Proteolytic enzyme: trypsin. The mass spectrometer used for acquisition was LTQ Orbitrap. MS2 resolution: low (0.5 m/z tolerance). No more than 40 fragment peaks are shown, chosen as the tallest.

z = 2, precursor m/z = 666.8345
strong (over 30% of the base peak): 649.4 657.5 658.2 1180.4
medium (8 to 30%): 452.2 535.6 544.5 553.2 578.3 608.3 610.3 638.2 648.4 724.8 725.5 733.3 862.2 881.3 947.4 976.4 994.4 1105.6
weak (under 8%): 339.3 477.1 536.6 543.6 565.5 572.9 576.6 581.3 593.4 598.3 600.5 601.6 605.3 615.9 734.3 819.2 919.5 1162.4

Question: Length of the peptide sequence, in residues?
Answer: It has 11 residues.

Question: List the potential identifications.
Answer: LNENHSGELWK[+6.0201] - very high

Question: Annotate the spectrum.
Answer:
452.2 y3
553.2 y9 2+
581.3 y4
608.3 b5
610.3 y10 2+
638.2 y5
657.5 p-H2O 2+
725.5 y6
862.2 y7
881.3 b8
976.4 y8
994.4 b9
1105.6 y9
1162.4 b10-H2O
1180.4 b10